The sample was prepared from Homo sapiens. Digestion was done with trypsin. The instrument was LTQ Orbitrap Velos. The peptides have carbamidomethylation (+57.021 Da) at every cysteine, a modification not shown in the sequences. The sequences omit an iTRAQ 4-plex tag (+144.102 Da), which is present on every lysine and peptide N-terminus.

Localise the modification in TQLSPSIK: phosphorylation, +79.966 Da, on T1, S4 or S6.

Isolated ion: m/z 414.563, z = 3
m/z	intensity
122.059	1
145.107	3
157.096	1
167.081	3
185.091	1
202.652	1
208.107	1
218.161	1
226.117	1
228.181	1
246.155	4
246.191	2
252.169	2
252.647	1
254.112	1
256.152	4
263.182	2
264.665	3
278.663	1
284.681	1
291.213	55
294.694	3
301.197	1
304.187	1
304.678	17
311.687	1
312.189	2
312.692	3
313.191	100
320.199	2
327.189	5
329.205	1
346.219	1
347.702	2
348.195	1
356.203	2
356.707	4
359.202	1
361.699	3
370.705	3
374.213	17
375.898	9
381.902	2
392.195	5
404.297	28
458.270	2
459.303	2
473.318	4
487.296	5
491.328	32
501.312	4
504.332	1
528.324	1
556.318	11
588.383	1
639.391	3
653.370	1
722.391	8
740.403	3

What is seen for y4++ at 294.694, y3 at 491.328 and y4 at 588.383 fits S4 and does not fit S6. b1 at 246.155, b2 at 374.213 and b3 at 487.296 can be explained by S4 but not by T1. With the modification at S4, the peptide reads TQLS(ph)PSIK.

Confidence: 99%
Assigned peaks: 145.107 -> intact tag, 157.096 -> int(PS-CO), 167.081 -> int(PS-H2O), 185.091 -> int(PS), 202.652 -> y2++, 218.161 -> a1, 246.155 -> b1, 291.213 -> y1, 294.694 -> y4++, 329.205 -> y5-H3PO4++, 346.219 -> a2, 356.203 -> b2-H2O, 374.213 -> b2, 381.902 -> prec-H3PO4+++, 404.297 -> y2, 459.303 -> a3, 473.318 -> y3-H2O, 487.296 -> b3, 491.328 -> y3, 556.318 -> b4-H3PO4, 588.383 -> y4, 653.370 -> b5-H3PO4, 740.403 -> b6-H3PO4